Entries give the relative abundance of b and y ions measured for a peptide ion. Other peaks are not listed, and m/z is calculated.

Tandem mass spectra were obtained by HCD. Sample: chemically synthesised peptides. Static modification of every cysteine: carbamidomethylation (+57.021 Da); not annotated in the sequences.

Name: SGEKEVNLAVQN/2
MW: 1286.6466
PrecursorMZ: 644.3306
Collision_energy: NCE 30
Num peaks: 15
133.061 20 y1+
145.061 6 b2+
261.119 100 y2+
360.188 25 y3+
372.680 12 b7++
429.222 38 b8++
464.740 28 b9++
514.275 6 b10++
531.241 14 b5+
630.309 24 b6+
744.352 40 b7+
857.436 44 b8+
928.473 89 b9+
1027.542 54 b10+
1155.600 8 b11+

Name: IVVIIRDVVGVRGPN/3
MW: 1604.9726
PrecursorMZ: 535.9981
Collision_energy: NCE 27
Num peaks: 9
133.061 1 y1+
213.160 18 b2+
312.228 3 b3+
591.341 8 y11++
599.326 6 y6+
647.883 20 y12++
697.417 100 y13++
746.952 13 y14++
908.593 2 b8+

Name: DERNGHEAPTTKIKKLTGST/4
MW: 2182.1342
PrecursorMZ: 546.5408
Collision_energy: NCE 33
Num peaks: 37
120.066 64 y1+
207.098 15 y2+
245.077 3 b2+
355.154 60 b6++
365.167 3 y4+
367.724 2 y7++
419.676 100 b7++
424.266 12 y8++
425.594 6 y12+++
455.194 92 b8++
478.251 6 y5+
483.908 6 b13+++
488.314 4 y9++
503.720 6 b9++
515.221 2 b4+
526.606 2 b14+++
538.837 3 y10++
554.244 15 b10++
572.242 12 b5+
594.995 3 y17+++
604.768 7 b11++
606.346 13 y6+
606.999 3 b16+++
637.888 48 y12++
640.681 9 b17+++
659.689 15 b18+++
668.816 19 b12++
673.406 31 y13++
688.699 34 b19+++
709.301 15 b6+
725.358 4 b13++
734.441 26 y7+
737.927 27 y14++
789.405 2 b14++
838.344 12 b7+
847.525 12 y8+
909.381 24 b8+